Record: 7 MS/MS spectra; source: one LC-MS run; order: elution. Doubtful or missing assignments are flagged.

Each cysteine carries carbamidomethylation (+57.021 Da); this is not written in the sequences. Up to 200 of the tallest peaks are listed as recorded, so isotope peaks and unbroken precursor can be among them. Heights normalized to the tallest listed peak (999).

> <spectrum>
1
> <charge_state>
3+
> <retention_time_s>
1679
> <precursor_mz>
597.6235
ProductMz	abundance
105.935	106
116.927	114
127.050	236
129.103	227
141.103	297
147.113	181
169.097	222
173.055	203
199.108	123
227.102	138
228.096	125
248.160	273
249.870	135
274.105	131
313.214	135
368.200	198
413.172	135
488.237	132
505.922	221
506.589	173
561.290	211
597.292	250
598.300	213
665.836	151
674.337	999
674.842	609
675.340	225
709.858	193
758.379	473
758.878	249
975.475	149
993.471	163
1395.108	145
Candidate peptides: {"GDTPAPEKEETKEETK via the M+2 peak": 0.99}
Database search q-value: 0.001
Labelled peaks:
- 147.113: y1+
- 248.160: y2+
- 368.200: y6++
- 993.471: y8+
- 561.290: y9++
- 674.337: y11++
- 709.858: y12++
- 758.379: y13++
- 505.922: y13+++
- 173.055: b2+
- 274.105: b3+
- 129.103: y1-H2O+
- 488.237: y4-H2O+
- 975.475: y8-H2O+
- 665.836: y11-NH3++
- 141.103: internal PA-CO
- 169.097: internal PA
- 199.108: internal TP
- 227.102: internal PE
- 674.842: y11++ M+1
- 675.340: y11++ M+2
- 758.878: y13++ M+1

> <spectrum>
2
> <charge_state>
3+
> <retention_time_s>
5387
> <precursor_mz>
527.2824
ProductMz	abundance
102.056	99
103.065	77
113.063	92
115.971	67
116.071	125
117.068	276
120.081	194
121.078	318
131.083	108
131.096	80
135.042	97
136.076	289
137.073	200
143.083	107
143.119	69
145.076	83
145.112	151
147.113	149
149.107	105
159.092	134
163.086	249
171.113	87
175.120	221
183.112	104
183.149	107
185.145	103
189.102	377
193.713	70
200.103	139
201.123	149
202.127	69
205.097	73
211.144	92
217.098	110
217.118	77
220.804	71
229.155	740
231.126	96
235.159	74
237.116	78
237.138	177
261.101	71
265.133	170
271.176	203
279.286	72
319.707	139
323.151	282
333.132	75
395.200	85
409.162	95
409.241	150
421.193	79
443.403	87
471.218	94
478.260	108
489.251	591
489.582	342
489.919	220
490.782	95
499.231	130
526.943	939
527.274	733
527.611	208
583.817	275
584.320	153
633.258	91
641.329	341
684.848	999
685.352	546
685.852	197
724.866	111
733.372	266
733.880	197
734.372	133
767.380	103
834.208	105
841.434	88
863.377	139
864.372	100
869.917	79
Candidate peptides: {"LPSDGENIDRPPLR via the M+1 peak": 0.99}
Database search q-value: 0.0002
Labelled peaks:
- 175.120: y1+
- 319.707: y5++
- 490.782: y8++
- 583.817: y10++
- 641.329: y11++
- 684.848: y12++
- 733.372: y13++
- 489.251: y13+++
- 211.144: b2+
- 271.176: y2-NH3+
- 724.866: y13-NH3++
- 183.149: a2+
- 526.943: precursor+++
- 102.056: immonium E
- 489.582: y13+++ M+1
- 489.919: y13+++ M+2
- 527.274: precursor+++ M+1
- 527.611: precursor+++ M+2
- 584.320: y10++ M+1
- 685.352: y12++ M+1
- 685.852: y12++ M+2
- 733.880: y13++ M+1

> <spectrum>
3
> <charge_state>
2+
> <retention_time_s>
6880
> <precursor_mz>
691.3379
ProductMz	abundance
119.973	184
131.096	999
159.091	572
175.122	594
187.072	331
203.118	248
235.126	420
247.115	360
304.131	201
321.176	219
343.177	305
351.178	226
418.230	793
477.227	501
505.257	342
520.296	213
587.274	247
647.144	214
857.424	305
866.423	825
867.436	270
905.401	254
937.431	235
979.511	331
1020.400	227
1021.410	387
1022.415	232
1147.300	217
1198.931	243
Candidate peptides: {"GENTLFDVSPSSK via the M+1 peak": 0.98}
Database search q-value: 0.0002
Labelled peaks:
- 321.176: y3+
- 418.230: y4+
- 505.257: y5+
- 866.423: y8+
- 979.511: y9+
- 187.072: b2+
- 351.178: y7-H2O++

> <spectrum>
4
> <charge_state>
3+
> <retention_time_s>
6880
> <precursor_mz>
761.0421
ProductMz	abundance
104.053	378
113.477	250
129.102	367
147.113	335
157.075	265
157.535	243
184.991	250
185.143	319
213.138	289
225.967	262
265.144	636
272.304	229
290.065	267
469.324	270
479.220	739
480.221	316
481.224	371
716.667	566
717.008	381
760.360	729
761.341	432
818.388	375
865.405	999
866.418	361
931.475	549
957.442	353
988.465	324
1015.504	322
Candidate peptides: {"KDGSELSTIVGNDVSEQM(ox)VQK via the M+1 peak": 0.60}
Labelled peaks:
- 147.113: y1+
- 865.405: y7+
- 818.388: b8+
- 931.475: b9+
- 129.102: y1-H2O+
- 1015.504: y9-CH4SO+
- 104.053: immonium M

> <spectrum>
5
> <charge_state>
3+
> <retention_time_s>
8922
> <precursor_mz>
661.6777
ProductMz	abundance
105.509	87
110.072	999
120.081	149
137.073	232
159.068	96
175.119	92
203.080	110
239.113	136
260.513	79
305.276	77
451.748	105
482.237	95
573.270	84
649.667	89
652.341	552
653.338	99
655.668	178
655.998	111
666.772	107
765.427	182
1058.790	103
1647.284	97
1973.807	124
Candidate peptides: {"HTDVIDAITNHLGIGSYR via the M+1 peak": 0.90}
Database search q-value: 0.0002
Labelled peaks:
- 175.119: y1+
- 482.237: y4+
- 652.341: y6+
- 765.427: y7+
- 451.748: y8++
- 239.113: b2+
- 655.668: precursor-NH3+++
- 110.072: immonium H
- 653.338: y6+ M+1
- 655.998: precursor-NH3+++ M+1

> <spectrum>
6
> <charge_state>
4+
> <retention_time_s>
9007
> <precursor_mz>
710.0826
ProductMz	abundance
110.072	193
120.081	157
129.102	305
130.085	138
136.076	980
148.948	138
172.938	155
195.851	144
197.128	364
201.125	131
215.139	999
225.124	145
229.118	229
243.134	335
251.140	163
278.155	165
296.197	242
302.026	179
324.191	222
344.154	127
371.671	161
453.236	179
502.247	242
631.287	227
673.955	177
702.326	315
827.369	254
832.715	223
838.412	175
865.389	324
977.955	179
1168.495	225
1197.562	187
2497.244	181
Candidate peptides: {"ELVELYAKDEDKFFEDYAESHMK via the M+1 peak": 0.90}
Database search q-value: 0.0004
Labelled peaks:
- 278.155: y2+
- 502.247: y4+
- 631.287: y5+
- 702.326: y6+
- 865.389: y7+
- 243.134: b2+
- 129.102: y1-H2O+
- 130.085: y1-NH3+
- 225.124: b2-H2O+
- 324.191: b3-H2O+
- 453.236: b4-H2O+
- 977.955: b16-NH3++
- 215.139: a2+
- 201.125: internal VE-CO
- 229.118: internal VE
- 110.072: immonium H
- 120.081: immonium F
- 136.076: immonium Y

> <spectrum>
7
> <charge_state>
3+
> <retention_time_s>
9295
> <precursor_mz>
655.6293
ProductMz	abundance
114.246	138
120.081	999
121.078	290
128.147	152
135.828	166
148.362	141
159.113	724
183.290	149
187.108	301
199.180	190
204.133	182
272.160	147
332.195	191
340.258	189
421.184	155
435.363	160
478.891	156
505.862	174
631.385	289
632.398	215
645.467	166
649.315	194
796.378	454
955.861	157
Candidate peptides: {"SVGGGDDAFNTFFSETGAGK via the M+1 peak": 0.90}
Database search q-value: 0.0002
Labelled peaks:
- 204.133: y2+
- 332.195: y4+
- 649.315: y7+
- 796.378: y8+
- 187.108: b2+
- 159.113: a2+
- 120.081: immonium F

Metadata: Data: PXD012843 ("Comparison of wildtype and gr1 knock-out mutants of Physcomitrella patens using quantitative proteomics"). Sample species: Physcomitrium patens. Recorded for this sample: material: protonema; treatment: low light; mixed genotypes: wild type background (plastid roGFP2 sensor line) and gr1 knockout. Proteolytic enzyme: trypsin. The spectra come from Q Exactive, and fragmentation was by HCD.